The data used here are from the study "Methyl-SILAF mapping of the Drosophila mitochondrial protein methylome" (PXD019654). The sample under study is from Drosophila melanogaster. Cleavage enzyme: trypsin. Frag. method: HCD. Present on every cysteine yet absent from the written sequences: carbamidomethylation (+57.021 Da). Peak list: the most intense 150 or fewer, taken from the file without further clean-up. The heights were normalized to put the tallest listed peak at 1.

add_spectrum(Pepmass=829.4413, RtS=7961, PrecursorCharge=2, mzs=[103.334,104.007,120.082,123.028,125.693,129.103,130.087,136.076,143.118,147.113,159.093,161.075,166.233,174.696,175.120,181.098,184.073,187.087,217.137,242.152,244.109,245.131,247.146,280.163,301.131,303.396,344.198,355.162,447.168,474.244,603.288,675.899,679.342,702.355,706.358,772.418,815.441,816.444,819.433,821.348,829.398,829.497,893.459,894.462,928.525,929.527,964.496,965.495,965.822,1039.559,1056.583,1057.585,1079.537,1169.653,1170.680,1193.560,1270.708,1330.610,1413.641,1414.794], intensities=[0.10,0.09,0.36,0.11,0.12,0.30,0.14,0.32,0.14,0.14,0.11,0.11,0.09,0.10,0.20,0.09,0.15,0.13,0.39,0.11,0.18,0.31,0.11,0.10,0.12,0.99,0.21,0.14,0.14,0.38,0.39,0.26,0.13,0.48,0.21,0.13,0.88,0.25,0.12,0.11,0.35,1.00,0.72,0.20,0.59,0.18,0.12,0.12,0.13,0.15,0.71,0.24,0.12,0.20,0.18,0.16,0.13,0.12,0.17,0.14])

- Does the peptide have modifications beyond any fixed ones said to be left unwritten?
  No modifications to list.

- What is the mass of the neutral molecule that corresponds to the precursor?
  From (m/z − 1.00728) × 2 we get 1656.868 Da.

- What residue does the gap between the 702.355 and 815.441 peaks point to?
  Observed 113.086, residue mass 113.084, matched to leucine or isoleucine (L/I).

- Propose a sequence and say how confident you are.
  GWGSTLQLLVENQGR
Posterior probability: 99%
Next best: -

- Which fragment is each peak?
  m/z 175.120: y1+
m/z 474.244: y4+
m/z 603.288: y5+
m/z 702.355: y6+
m/z 815.441: y7+
m/z 928.525: y8+
m/z 1056.583: y9+
m/z 1270.708: y11+
m/z 244.109: b2+
m/z 301.131: b3+
m/z 1039.559: y9-NH3+
m/z 159.093: imm(W)
m/z 816.444: y7+ isotope
m/z 929.527: y8+ isotope
m/z 1057.585: y9+ isotope

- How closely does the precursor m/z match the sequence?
  Computed m/z 829.4365, giving +5.8 ppm error.

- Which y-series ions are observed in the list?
  y1, y4, y5, y6, y7, y8, y9 and y11.